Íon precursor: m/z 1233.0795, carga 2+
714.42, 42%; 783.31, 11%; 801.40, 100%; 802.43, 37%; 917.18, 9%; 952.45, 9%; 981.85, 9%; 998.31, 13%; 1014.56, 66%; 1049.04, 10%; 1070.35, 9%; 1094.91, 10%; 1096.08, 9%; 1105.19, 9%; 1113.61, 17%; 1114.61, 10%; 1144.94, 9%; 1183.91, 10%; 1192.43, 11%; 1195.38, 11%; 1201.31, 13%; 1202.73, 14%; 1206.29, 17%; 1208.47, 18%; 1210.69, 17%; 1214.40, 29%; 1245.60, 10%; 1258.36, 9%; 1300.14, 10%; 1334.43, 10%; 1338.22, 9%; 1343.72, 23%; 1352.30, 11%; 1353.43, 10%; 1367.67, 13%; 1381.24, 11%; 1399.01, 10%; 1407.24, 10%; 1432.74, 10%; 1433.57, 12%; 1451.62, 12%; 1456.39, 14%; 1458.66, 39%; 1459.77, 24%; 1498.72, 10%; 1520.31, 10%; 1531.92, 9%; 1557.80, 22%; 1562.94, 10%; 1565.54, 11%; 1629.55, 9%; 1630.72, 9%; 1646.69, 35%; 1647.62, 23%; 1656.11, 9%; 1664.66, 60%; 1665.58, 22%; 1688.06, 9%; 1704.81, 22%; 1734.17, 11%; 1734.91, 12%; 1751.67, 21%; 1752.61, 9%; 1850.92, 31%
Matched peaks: y7 (801.40), y9 (1014.56), b14 (1664.66), y6 (714.42), y13 (1458.66), y7 isotope (802.43), b14-H2O (1646.69), y13 isotope (1459.77), b14-H2O isotope (1647.62), y12 (1343.72), y14 (1557.80), b14 isotope (1665.58), y15 (1704.81), b15 (1751.67), y10 (1113.61), b12-H2O (1433.57), b12 (1451.62), b13 (1565.54), b11-H2O (1334.43), y10 isotope (1114.61), b15 isotope (1752.61)
Proposed sequence: EQINEFM[Oxidation]VDDDVNVSPQTLQK
Confidence: high, 90%
Molecular formula: C104H165N27O40S
Calculated mass: 2464.1428 Da
Taxon: Ceratopteris richardii
Neutral mass: 2464.144 Da

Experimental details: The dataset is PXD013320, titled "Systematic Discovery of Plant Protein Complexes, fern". The sample material stems from Ceratopteris richardii. The sample: run type: fraction series; material: frond extract; extract: native extract, size exclusion chromatography. Digestion protease: trypsin. The mass spectrometer was Orbitrap Fusion. MS2 resolution: low (0.5 m/z tolerance).